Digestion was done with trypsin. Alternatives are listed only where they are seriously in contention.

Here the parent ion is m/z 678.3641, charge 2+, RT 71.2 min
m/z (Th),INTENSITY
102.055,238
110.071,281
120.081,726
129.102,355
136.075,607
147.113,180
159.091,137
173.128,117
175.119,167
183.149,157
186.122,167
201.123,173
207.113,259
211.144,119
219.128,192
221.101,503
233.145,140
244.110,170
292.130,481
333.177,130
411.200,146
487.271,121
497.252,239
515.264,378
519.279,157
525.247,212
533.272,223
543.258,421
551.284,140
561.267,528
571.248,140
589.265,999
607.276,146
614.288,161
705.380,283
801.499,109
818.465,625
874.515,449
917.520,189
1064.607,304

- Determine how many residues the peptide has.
  13 amino acid residues.

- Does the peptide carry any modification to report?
  No, none.

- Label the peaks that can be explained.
  120.081 (imm F), 129.102 (y1-H2O), 136.075 (imm Y), 147.113 (y1), 201.123 (y2-NH3), 292.130 (b3), 333.177 (y3), 519.279 (y5), 705.380 (y7), 818.465 (y8), 1064.607 (y10)

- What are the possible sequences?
  YGAFVISVSVDAK (prob. 0.99)

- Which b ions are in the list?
  b3.

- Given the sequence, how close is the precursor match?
  Theory gives m/z 678.3639; the error is then +0.3 ppm.

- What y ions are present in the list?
  y1, y3, y5, y7, y8 and y10.

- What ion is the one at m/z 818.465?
  The peak at m/z 818.465 is y8: the last 8 residues (ISVSVDAK), charge 1+.